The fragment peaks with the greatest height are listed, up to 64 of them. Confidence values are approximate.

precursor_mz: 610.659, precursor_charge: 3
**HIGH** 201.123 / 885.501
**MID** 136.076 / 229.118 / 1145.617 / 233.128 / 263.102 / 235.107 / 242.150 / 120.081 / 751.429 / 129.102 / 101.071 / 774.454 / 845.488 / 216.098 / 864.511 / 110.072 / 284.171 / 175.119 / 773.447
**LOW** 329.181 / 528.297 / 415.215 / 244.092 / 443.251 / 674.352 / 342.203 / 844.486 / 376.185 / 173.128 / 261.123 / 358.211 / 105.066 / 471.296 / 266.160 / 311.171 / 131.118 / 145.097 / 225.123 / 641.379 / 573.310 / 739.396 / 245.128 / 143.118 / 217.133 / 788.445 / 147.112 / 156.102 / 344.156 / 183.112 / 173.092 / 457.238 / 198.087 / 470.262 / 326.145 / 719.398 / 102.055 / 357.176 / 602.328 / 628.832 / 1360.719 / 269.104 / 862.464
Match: DILQSQPYPFILMHK
Match confidence: 0.99
Monoisotopic mass: 1828.9546 Da; Share of listed intensity explained: 69%; Backbone bonds with an ion: 11 of 14; Taxon: Mus musculus; Measured neutral mass: 1828.955 Da; Residues whose order the peaks leave open: D1-I2, S5-Q6, P7-Y8
Annotated peaks: immonium Q at 101.071 | immonium H at 110.072 | immonium F at 120.081 | y1-18 at 129.102 | immonium Y at 136.076 | y1 at 147.112 | int(QS-18) at 198.087 | a2 at 201.123 | int(QS) at 216.098 | int(PF-28) at 217.133 | b2 at 229.118 | int(PY-28) at 233.128 | int(LQ) at 242.150 | int(PF) at 245.128 | int(PY) at 261.123 | y2-18 at 266.160 | int(MH) at 269.104 | y2 at 284.171 | int(LQS-18) at 311.171 | int(QSQ-18) at 326.145 | int(LQS) at 329.181 | b3 at 342.203 | int(QSQ) at 344.156 | int(PFI) at 358.211 | y3 at 415.215 | y7^2 at 443.251 | int(LQSQ) at 457.238 | b4 at 470.262 | int(PFIL) at 471.296 | y4 at 528.297 | y9^2 at 573.310 | y10-17^2 at 628.832 | y5 at 641.379 | int(PFILMH) at 739.396 | y6 at 788.445 | y7 at 885.501 | y9 at 1145.617 | y11 at 1360.719

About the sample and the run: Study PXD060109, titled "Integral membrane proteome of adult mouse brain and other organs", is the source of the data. The sample derives from Mus musculus. The sample: genotype: wild type; material: intestine; extract: integral membrane fraction (carbonate-extracted); time: adult. Digest: trypsin.